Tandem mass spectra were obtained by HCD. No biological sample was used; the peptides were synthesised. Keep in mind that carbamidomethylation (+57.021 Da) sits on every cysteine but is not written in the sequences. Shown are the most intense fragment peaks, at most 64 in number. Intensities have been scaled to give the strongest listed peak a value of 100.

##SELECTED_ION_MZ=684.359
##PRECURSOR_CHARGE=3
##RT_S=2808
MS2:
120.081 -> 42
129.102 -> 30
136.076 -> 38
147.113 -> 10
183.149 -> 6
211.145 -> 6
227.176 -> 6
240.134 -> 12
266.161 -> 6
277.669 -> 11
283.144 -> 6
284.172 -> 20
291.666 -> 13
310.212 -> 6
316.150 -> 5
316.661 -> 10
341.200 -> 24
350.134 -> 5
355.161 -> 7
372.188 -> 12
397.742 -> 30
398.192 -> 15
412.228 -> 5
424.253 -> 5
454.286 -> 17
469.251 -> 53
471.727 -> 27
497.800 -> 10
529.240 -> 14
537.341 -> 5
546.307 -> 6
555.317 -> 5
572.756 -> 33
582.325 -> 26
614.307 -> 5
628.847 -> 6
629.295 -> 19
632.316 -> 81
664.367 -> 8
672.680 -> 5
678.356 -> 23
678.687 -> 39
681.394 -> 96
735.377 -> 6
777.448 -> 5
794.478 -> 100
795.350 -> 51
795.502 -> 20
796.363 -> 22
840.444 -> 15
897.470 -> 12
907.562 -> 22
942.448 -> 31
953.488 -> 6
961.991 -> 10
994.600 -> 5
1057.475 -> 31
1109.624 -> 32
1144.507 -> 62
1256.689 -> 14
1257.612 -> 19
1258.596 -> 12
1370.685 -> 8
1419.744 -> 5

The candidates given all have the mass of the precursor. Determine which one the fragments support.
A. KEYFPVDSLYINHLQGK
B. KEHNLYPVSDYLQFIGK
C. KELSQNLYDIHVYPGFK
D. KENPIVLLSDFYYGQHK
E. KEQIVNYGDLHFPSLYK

Answer D: KENPIVLLSDFYYGQHK. Matched b and y ion counts: 7 for A, 3 for B, 3 for C, 35 for D and 3 for E.

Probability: 0.99
Assigned peaks: 120.08 immonium F; 129.10 y1-18; 136.08 immonium Y; 147.11 y1; 183.15 int. PI-28; 211.15 int. PI; 227.18 int. LL; 240.13 b2-18; 266.16 y2-18; 284.17 y2; 291.67 b5^2+; 310.21 int. PIV; 316.15 int. LSD; 316.66 y5^2+; 341.20 b6^2+; 350.13 int. SDF; 355.16 b3-17; 372.19 b3; 397.74 b7^2+; 398.19 y6^2+; 412.23 y3; 424.25 int. NPIV; 454.29 b8^2+; 469.25 y4; 471.73 y7^2+; 497.80 b9^2+; 529.24 y8^2+; 546.31 b10-18^2+; 555.32 b10^2+; 572.76 y9^2+; 582.33 b5; 628.85 b11^2+; 629.30 y10^2+; 632.32 y5; 664.37 b6-17; 678.36 prec-18^3+; 678.69 prec-17^3+; 681.39 b6; 735.38 y12^2+; 777.45 b7-17; 794.48 b7; 840.44 y14^2+; 897.47 y15^2+; 907.56 b8; 942.45 y7; 961.99 y16^2+; 994.60 b9; 1057.48 y8; 1109.62 b10; 1144.51 y9; 1256.69 b11; 1370.69 y11; 1419.74 b12